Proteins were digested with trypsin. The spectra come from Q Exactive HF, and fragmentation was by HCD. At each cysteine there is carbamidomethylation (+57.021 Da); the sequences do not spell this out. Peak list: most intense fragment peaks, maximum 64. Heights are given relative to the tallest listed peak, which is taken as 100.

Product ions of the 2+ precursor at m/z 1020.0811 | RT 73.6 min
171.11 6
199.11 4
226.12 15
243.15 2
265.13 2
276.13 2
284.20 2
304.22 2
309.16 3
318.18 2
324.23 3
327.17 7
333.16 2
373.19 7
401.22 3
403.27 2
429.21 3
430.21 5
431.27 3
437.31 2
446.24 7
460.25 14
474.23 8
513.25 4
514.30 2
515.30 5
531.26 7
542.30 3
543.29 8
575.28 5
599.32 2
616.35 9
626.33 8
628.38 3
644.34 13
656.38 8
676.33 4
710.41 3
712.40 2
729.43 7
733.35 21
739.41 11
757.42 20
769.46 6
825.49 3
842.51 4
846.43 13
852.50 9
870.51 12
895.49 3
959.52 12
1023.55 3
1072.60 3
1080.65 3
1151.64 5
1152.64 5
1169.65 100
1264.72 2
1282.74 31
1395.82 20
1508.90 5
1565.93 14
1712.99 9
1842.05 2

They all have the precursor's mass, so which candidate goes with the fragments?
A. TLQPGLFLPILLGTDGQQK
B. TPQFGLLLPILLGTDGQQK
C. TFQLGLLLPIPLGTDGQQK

B
Tally of matched b and y ions: 12 for A, 21 for B and 5 for C.

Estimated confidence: 0.99
Fragment annotation:
1169.65 → y11
1282.74 → y12
733.35 → y7
1395.82 → y13
757.42 → b7
226.12 → internal PQ
460.25 → y4
1565.93 → y15
644.34 → b6
846.43 → y8
959.52 → y9
870.51 → b8
739.41 → b7-H2O
616.35 → a6
1712.99 → y16
852.50 → b8-H2O
656.38 → internal PQFGLL
543.29 → internal PQFGL
626.33 → b6-H2O
474.23 → b4
327.17 → b3
373.19 → internal PQF
531.26 → b5
446.24 → a4
729.43 → a7
171.11 → a2
575.28 → y5
1152.64 → y11-H2O M+1
1508.90 → y14
430.21 → internal PQFG
1151.64 → y11-H2O
676.33 → y6
842.51 → a8
513.25 → b5-H2O
199.11 → b2
1072.60 → y10
309.16 → b3-H2O
324.23 → internal LLP
1080.65 → b10
431.27 → internal FGLL
284.20 → internal GLL
1264.72 → y12-H2O
437.31 → internal LLLP
318.18 → internal FGL
276.13 → internal QF
333.16 → internal QFG